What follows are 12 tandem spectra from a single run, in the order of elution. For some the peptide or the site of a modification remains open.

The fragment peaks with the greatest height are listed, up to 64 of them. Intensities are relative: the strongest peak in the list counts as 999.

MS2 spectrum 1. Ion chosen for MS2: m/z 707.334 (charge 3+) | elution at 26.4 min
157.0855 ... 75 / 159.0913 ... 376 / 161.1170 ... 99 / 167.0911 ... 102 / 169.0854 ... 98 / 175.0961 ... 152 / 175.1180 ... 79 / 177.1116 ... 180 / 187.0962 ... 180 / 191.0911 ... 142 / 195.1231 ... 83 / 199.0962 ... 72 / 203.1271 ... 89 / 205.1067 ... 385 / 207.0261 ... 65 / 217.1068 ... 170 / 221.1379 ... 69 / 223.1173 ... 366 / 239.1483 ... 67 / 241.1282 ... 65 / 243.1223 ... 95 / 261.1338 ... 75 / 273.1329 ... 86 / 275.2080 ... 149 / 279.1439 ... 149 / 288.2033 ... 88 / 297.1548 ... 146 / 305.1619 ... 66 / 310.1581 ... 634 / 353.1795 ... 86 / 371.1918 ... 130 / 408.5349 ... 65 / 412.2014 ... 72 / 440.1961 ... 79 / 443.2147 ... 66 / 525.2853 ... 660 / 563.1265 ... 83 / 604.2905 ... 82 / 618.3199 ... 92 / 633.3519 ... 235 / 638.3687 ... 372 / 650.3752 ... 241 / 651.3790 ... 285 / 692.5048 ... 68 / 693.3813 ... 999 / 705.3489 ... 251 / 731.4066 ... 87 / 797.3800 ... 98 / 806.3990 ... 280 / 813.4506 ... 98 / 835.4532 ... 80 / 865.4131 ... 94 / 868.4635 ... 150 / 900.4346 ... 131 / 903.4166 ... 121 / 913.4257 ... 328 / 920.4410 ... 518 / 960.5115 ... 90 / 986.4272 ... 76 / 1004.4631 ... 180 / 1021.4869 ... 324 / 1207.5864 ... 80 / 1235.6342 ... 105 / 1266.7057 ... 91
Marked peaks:
W immonium: 159.0913
y2: 275.2080
y6++: 353.1795
b3: 525.2853
y10++: 604.2905
y5: 618.3199
b4: 638.3687
y6: 705.3489
y7: 806.3990
y8-NH3: 903.4166
b6: 913.4257
y8: 920.4410
y9-NH3: 1004.4631
y9: 1021.4869
Best match: LGK(+226.08)IC(+57.02)DWTNTSNNDKK - likely

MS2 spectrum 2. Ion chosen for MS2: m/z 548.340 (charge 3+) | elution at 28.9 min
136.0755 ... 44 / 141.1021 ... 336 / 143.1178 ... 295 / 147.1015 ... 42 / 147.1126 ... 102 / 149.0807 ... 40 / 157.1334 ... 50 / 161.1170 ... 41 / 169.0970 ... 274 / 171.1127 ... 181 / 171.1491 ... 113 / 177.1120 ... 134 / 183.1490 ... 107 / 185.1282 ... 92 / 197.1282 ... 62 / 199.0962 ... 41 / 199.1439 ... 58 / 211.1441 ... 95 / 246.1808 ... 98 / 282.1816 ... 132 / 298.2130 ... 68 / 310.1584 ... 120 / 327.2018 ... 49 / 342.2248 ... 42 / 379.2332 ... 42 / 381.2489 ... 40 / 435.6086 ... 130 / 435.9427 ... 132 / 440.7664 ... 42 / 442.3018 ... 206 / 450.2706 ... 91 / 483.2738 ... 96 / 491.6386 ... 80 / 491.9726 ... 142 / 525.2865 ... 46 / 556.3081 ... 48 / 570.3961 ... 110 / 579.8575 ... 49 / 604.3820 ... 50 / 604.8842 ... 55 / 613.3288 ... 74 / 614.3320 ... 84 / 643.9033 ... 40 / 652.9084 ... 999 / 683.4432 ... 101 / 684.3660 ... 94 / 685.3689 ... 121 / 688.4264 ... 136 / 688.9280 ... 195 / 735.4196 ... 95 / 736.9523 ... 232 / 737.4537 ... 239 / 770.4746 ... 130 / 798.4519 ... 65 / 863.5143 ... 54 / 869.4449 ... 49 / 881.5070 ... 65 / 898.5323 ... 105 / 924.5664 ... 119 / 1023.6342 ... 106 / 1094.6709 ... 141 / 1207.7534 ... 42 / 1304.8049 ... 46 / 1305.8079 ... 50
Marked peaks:
a2: 143.1178
y1: 147.1126
b2: 171.1127
y2: 246.1808
int APL: 282.1816
int PAPL: 379.2332
int PLAV: 381.2489
y4: 442.3018
int PAPLA: 450.2706
y12+++: 491.6386
y12+++ iso1: 491.9726
int AVK(+226.08): 525.2865
y5: 570.3961
y9++: 604.3820
y9++ iso1: 604.8842
y10++: 652.9084
y11++: 688.4264
y11++ iso1: 688.9280
int PLAVK(+226.08): 735.4196
y12++: 736.9523
y12++ iso1: 737.4537
int PLAVK(+226.08)K: 863.5143
y6: 924.5664
y7: 1023.6342
y8: 1094.6709
y9: 1207.7534
y10: 1304.8049
y10 iso1: 1305.8079
Best match: VAPAPLAVK(+226.08)KPVVK - probable
Molecular formula: C78H135N19O17S | Intensity explained: 56% | Source protein: Large ribosomal subunit protein eL8 (RpL7A, P46223) | Order not shown by the fragments: V1-A2, P11-V12

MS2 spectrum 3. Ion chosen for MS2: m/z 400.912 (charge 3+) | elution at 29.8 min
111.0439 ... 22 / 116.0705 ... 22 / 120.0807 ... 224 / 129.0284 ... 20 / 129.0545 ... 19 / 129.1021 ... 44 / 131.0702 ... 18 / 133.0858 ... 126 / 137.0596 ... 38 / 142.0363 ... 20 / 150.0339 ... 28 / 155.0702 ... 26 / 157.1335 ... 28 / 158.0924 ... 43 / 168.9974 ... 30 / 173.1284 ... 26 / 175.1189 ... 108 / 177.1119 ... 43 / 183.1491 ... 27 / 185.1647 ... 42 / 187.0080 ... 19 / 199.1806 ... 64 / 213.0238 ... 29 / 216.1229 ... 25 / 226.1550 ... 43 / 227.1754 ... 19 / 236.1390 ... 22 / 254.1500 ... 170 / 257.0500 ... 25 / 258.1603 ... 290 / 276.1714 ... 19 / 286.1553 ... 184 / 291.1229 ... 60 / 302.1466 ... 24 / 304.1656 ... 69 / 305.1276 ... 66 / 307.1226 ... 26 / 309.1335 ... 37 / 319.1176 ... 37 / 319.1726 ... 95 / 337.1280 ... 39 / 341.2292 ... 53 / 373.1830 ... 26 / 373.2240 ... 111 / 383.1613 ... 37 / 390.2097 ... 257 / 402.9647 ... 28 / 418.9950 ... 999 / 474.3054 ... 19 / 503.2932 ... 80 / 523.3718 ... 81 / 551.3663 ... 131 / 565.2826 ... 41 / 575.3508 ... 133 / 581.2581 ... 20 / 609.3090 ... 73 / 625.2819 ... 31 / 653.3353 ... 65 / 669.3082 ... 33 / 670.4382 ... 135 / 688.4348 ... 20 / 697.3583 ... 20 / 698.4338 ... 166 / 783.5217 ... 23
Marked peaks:
F immonium: 120.0807
a2: 157.1335
y1-NH3: 158.0924
y1: 175.1189
y3-NH3: 302.1466
y3: 319.1726
b3: 341.2292
y4-NH3: 373.1830
y7-H2O++: 373.2240
y4: 390.2097
y5: 503.2932
a5: 523.3718
b5: 551.3663
a6: 670.4382
b6: 698.4338
Best match: ALRPIFIAGSR - confident
Molecular formula: C55H93N17O13 | Intensity explained: 32% | Order not shown by the fragments: A1-R3, P4-I5, G9-S10

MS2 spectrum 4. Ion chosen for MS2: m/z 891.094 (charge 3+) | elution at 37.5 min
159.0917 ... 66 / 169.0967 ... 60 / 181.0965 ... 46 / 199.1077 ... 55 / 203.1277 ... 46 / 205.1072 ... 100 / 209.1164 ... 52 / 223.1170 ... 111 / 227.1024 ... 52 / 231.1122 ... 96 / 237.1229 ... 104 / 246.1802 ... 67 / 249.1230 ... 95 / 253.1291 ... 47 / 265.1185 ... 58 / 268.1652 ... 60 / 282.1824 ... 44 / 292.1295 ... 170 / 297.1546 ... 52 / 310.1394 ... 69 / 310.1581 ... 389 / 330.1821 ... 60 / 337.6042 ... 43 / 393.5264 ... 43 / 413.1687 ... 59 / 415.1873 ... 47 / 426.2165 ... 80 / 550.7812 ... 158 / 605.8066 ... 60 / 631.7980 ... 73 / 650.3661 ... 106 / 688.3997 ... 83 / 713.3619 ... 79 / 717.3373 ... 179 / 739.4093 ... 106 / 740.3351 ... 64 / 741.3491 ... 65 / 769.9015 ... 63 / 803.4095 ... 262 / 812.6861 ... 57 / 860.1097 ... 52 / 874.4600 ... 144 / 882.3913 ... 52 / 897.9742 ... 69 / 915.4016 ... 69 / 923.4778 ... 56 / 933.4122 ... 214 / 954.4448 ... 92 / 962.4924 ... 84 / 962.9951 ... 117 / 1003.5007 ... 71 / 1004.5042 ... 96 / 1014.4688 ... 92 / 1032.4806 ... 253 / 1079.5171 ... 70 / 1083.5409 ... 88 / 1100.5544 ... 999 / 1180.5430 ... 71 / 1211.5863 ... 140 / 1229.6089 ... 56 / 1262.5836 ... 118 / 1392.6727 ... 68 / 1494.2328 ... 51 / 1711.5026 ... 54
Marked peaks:
int PE-CO: 199.1077
int PE: 227.1024
int FT-H2O: 231.1122
int TY-CO: 237.1229
y2: 246.1802
int FT: 249.1230
int TY: 265.1185
b2: 292.1295
int PEAD: 413.1687
int AK(+226.08): 426.2165
y10++: 550.7812
y11-H2O++: 605.8066
b9-H2O++: 631.7980
y6: 688.3997
b4: 717.3373
y8: 874.4600
b6-H2O: 915.4016
b6: 933.4122
y9: 1003.5007
b7-H2O: 1014.4688
b7: 1032.4806
y10: 1100.5544
y11-NH3: 1211.5863
b9-H2O: 1262.5836
Best match: YQAK(+226.08)SEVFTYQPEADNTLNVK - possible

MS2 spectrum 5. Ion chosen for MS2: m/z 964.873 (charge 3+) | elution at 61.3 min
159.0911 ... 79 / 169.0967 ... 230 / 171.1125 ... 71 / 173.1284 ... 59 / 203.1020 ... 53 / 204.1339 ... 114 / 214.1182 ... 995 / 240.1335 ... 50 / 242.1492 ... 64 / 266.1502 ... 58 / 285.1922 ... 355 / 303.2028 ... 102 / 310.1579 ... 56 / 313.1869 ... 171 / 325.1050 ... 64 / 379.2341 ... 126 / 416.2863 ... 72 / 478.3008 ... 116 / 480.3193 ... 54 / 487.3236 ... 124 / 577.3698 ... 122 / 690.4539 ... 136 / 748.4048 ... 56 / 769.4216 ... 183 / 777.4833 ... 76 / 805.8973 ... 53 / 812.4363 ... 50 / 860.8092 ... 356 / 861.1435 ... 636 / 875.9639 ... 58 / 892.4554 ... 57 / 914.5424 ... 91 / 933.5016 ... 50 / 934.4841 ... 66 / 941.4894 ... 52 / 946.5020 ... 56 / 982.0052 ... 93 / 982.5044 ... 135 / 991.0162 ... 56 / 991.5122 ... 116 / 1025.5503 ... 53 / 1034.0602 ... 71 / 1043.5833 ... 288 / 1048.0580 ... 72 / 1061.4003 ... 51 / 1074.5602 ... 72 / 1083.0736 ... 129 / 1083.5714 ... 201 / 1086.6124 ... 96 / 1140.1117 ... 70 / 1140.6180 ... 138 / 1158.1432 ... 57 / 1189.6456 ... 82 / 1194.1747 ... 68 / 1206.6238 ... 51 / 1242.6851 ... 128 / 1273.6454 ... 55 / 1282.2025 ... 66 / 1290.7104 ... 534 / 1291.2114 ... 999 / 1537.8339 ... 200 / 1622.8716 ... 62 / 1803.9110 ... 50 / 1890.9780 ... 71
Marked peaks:
y2: 204.1339
b3: 214.1182
int AAV: 242.1492
int PPA: 266.1502
y3-H2O: 285.1922
y3: 303.2028
b4: 313.1869
int PPAL: 379.2341
y4: 416.2863
int PPALV: 478.3008
int PALVV: 480.3193
y5: 487.3236
int PPALVV: 577.3698
y13++: 769.4216
y11: 1086.6124
y20++: 1158.1432
y23-NH3++: 1282.2025
y23++: 1290.7104
y23++ iso1: 1291.2114
y13: 1537.8339
y16: 1890.9780
Best match: AAAVPPALVVLSHEPK(+226.08)GAQETIALVGK - possible

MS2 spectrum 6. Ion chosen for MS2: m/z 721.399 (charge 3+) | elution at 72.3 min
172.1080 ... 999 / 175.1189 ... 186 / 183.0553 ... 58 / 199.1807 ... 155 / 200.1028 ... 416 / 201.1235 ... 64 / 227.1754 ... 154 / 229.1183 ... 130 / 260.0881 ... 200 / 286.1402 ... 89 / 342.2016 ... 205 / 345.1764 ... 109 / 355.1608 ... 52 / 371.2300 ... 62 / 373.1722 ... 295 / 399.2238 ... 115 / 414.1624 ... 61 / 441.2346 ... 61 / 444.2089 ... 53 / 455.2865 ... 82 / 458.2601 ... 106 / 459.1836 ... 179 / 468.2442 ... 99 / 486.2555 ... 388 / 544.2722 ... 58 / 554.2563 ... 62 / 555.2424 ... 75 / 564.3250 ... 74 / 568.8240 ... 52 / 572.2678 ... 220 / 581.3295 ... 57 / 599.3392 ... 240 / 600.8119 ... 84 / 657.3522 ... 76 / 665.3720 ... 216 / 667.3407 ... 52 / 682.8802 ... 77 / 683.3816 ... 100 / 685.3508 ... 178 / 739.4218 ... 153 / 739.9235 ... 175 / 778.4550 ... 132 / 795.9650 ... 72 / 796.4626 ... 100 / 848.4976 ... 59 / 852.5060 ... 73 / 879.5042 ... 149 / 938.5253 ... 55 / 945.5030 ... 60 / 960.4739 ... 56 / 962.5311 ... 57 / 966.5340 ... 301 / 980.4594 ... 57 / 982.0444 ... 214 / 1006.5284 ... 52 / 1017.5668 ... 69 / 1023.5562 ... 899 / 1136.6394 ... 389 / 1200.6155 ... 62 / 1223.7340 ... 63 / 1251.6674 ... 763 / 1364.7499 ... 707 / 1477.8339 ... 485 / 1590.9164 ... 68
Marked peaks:
a2: 172.1080
y1: 175.1189
int LI-CO: 199.1807
b2: 200.1028
int DL-CO: 201.1235
int LI: 227.1754
int DL: 229.1183
int SGD: 260.0881
int GDL: 286.1402
int DLI: 342.2016
int SGDL: 373.1722
int GDLI: 399.2238
int DLII: 455.2865
b5: 459.1836
a6: 544.2722
b6-H2O: 554.2563
y4: 564.3250
y10++: 568.8240
b6: 572.2678
a7: 657.3522
y5: 665.3720
b7-H2O: 667.3407
y12++: 682.8802
y12++ iso1: 683.3816
b7: 685.3508
y13++: 739.4218
y13++ iso1: 739.9235
y6: 778.4550
y14++: 795.9650
y14++ iso1: 796.4626
y15++: 852.5060
y7: 879.5042
y17++: 938.5253
y8: 966.5340
y18++: 982.0444
y9-NH3: 1006.5284
y19++: 1017.5668
y9: 1023.5562
y10: 1136.6394
y11: 1251.6674
y12: 1364.7499
y13: 1477.8339
y14: 1590.9164
Best match: (+57.02)-AASGDLIIIDLGSTLTNFKR - unlikely

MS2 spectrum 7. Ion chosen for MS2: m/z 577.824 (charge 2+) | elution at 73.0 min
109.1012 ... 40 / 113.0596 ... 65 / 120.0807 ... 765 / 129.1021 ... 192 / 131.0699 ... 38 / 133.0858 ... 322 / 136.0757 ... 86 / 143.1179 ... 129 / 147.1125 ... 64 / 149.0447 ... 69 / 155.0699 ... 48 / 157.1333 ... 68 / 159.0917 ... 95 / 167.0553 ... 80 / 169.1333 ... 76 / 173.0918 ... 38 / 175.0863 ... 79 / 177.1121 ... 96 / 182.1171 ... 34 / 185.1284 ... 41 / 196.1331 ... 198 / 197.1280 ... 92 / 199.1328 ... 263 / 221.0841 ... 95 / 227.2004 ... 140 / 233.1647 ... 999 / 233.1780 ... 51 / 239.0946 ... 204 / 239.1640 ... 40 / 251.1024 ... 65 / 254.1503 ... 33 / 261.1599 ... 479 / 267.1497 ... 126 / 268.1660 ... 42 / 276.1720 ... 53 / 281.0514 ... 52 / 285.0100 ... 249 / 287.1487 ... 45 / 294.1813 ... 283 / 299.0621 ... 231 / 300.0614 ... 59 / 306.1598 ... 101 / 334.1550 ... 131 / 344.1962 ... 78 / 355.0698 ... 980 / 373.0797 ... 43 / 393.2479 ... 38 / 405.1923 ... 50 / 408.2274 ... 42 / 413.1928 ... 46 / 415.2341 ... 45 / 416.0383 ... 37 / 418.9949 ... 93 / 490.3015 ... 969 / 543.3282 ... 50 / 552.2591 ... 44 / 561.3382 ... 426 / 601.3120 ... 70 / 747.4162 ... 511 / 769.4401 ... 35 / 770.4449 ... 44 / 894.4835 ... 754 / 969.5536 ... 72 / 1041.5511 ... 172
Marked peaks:
F immonium: 120.0807
y1-H2O: 129.1021
y1: 147.1125
W immonium: 159.0917
int PV-CO: 169.1333
int PV: 197.1280
a2: 233.1647
b2: 261.1599
int APV: 268.1660
y2-H2O: 276.1720
y2: 294.1813
int FW-CO: 306.1598
int FW: 334.1550
int PVF: 344.1962
y3: 393.2479
int FWA: 405.1923
b3: 408.2274
int APVF: 415.2341
y4: 490.3015
int FFWA: 552.2591
y5: 561.3382
y6: 747.4162
y7: 894.4835
y8: 1041.5511
Best match: IFFWAPVFK - confident
Molecular formula: C63H83N11O10 | Intensity explained: 59% | Source protein: Mitochondrial pyruvate carrier (Mpc2a, Q9VHB1) | Order not shown by the fragments: none

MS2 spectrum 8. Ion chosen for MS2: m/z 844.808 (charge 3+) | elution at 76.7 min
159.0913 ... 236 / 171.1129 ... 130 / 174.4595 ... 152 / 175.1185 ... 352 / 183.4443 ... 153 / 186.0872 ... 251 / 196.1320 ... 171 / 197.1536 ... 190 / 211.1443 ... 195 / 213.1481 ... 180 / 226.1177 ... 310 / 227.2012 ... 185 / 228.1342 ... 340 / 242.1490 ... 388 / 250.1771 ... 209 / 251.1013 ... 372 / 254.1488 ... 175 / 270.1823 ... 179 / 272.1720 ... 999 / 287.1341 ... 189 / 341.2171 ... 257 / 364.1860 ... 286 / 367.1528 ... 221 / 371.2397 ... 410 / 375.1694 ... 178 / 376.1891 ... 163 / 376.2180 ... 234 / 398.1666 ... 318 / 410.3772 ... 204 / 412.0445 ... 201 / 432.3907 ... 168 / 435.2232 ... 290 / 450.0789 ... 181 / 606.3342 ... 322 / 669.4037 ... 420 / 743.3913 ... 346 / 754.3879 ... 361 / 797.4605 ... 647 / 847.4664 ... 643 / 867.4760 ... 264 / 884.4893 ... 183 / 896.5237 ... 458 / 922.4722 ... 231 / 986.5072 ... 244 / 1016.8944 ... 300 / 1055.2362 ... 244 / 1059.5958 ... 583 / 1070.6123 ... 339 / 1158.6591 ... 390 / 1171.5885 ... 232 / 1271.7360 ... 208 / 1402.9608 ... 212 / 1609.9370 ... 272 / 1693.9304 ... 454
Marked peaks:
y1: 175.1185
int LGG: 228.1342
int ALG: 242.1490
b2: 251.1013
y2: 272.1720
int QLV: 341.2171
b3: 364.1860
y3: 371.2397
int GGIM(+15.99): 375.1694
b4: 435.2232
y6: 669.4037
y7: 797.4605
y8: 896.5237
b9: 922.4722
y9: 1059.5958
y10: 1158.6591
y11: 1271.7360
y14: 1609.9370
Best match: SYLALGGIM(+15.99)PQILVYVQGQLVPR with an M+1 precursor - confident
Molecular formula: C117H191N29O31S | Intensity explained: 45% | Source protein: EG:8D8.1 protein (fs(1)N, O76904) | Order not shown by the fragments: S1-Y2, L5-M9, P10-I12, G18-L20

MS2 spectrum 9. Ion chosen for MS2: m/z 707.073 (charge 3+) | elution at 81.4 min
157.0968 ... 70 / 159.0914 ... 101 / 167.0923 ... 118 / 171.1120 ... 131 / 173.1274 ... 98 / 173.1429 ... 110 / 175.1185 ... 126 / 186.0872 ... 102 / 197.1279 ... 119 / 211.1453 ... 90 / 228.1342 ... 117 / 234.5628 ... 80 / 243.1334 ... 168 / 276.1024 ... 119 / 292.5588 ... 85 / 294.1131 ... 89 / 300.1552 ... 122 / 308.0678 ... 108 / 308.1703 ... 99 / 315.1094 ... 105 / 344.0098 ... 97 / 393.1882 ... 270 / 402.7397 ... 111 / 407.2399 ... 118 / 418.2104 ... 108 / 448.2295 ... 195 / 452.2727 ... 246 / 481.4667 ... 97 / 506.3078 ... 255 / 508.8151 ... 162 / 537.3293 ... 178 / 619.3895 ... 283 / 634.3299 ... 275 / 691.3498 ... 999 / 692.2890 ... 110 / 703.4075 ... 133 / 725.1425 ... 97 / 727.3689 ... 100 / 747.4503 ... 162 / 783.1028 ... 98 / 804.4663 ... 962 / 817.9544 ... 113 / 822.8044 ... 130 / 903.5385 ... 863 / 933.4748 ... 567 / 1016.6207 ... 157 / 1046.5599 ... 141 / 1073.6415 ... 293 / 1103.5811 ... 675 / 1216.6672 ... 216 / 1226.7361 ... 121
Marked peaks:
int GV: 157.0968
W immonium: 159.0914
a1: 167.0923
int IG: 171.1120
y1: 175.1185
int GAG: 186.0872
int AGV: 228.1342
int LE: 243.1334
int GLE: 300.1552
b2: 308.1703
b8++: 402.7397
b3: 407.2399
y3: 448.2295
b9++: 452.2727
b4: 506.3078
b10++: 508.8151
b11++: 537.3293
b5: 619.3895
y5: 634.3299
y6: 691.3498
b7: 747.4503
b8: 804.4663
b9: 903.5385
y8: 933.4748
b10: 1016.6207
y9: 1046.5599
b11: 1073.6415
y10: 1103.5811
y11: 1216.6672
Best match: H(+57.02)LVVIGAGVIGLELGSVWSR - possible; alternatively (+57.02)-HLVVIGAGVIGLELGSVWSR - unlikely

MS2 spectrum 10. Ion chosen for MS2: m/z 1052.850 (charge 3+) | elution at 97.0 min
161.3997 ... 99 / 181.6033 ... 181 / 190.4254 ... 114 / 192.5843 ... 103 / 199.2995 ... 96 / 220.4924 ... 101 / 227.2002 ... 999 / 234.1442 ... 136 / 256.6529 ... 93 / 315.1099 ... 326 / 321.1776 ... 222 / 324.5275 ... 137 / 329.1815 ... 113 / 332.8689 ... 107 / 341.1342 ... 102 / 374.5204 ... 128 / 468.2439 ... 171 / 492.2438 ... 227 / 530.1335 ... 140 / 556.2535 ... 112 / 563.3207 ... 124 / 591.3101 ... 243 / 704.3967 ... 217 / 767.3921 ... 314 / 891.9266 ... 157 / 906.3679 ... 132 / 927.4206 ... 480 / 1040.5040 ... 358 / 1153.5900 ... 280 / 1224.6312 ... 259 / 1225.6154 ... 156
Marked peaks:
y2: 234.1442
y3: 321.1776
int TGAV: 329.1815
y4: 468.2439
b5: 492.2438
y5-H2O: 563.3207
b6: 591.3101
b7: 704.3967
y7: 767.3921
y8: 927.4206
y9: 1040.5040
y10: 1153.5900
y11: 1224.6312
Best match: YTGAVVLGSNISGC(+57.02)FTTAMALIC(+57.02)GEIFSSK with an M+2 precursor - probable
Molecular formula: C138H220N34O44S3 | Intensity explained: 49% | Source protein: Equilibrative nucleoside transporter 2, isoform A (Ent2, Q9VMB6) | Order not shown by the fragments: Y1-V5, G8-M19, G24-I26, S29-K30

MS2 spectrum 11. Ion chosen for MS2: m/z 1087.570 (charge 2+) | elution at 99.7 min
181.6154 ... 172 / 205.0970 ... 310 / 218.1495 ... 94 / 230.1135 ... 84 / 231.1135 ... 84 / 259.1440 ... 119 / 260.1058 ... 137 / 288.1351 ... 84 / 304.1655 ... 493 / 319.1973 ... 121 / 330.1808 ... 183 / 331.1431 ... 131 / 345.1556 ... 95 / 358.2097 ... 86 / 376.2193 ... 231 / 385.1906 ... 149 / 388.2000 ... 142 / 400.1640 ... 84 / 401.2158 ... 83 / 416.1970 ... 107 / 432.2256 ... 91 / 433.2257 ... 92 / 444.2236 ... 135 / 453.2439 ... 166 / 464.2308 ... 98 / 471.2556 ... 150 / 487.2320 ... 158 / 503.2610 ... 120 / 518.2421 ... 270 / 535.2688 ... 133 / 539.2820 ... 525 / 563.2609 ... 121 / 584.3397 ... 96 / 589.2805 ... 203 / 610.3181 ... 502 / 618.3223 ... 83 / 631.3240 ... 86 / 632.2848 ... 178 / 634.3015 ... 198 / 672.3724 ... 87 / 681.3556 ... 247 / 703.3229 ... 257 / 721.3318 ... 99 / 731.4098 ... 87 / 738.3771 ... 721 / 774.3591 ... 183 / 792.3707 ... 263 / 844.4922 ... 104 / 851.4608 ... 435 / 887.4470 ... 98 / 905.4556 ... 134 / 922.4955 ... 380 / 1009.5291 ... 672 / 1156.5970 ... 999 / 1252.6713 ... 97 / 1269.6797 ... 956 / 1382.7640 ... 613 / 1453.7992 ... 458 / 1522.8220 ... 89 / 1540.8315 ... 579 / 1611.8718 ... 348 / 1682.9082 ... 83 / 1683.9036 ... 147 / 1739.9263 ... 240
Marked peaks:
b2: 205.0970
y2: 218.1495
int AAS: 230.1135
int VM: 231.1135
int MGA: 260.1058
int GVM: 288.1351
b3: 304.1655
y3: 319.1973
int MGAA: 331.1431
int GVMG: 345.1556
y4-H2O: 358.2097
y4: 376.2193
a6: 535.2688
y5: 539.2820
b6: 563.2609
y6: 610.3181
b7: 634.3015
y7: 681.3556
b8-H2O: 703.3229
b8: 721.3318
y8: 738.3771
b9-H2O: 774.3591
b9: 792.3707
y9: 851.4608
b10-H2O: 887.4470
b10: 905.4556
y10: 922.4955
y11: 1009.5291
y12: 1156.5970
y13: 1269.6797
y14: 1382.7640
y15: 1453.7992
y16-H2O: 1522.8220
y16: 1540.8315
y17: 1611.8718
y18: 1682.9082
y18 iso1: 1683.9036
y19: 1739.9263
Best match: FGVMGAASAIIFSALGAAYGTAK - confident
Molecular formula: C100H156N24O28S | Intensity explained: 77% | Source protein: V-type proton ATPase 16 kDa proteolipid subunit c (Vha16-1, P23380) | Order not shown by the fragments: F1-G2, A22-K23

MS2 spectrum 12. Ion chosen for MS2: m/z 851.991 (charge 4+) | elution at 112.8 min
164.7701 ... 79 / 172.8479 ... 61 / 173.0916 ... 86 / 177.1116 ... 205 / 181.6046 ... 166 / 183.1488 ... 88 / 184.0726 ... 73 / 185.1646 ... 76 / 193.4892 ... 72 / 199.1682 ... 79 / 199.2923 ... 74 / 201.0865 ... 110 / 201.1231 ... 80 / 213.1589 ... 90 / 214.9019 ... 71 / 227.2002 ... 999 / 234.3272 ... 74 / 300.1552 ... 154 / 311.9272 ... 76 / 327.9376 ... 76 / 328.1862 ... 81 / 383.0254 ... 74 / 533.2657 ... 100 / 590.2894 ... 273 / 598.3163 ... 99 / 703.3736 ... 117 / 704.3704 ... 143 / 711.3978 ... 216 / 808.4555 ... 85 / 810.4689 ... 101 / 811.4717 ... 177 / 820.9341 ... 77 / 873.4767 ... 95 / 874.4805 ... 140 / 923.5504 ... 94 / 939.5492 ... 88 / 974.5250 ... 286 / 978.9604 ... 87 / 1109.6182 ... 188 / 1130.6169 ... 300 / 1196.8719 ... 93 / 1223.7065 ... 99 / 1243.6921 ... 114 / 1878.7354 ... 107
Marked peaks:
a2: 185.1646
b2: 213.1589
int LAD: 300.1552
b3: 328.1862
y5: 533.2657
y6: 590.2894
b6: 598.3163
y7: 703.3736
y7 iso1: 704.3704
b7: 711.3978
b8: 810.4689
b8 iso1: 811.4717
y9: 873.4767
y9 iso1: 874.4805
b9: 923.5504
y10: 974.5250
b11: 1109.6182
y12: 1130.6169
y13: 1243.6921
Best match: LVDVNGLVLADIPILSSITNLLGVTGLIGNSANK with an M+1 precursor - probable
Molecular formula: C152H263N39O48 | Intensity explained: 47% | Source protein: Uncharacterized protein (Dmel\CG15570, Q9W4M4) | Order not shown by the fragments: L1-V2, V4-G6, A10-D11, I12-L21, G23-V24, G26-L27, N30-K34

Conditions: organism=Drosophila melanogaster. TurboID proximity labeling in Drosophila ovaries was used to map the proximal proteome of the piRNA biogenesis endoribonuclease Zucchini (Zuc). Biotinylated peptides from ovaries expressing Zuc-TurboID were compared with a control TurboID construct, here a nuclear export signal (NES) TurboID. Conditions of this sample: material: ovary; extract: streptavidin-enriched biotinylated peptides. enzyme=trypsin. Instrument = Orbitrap Eclipse; fragmentation = HCD.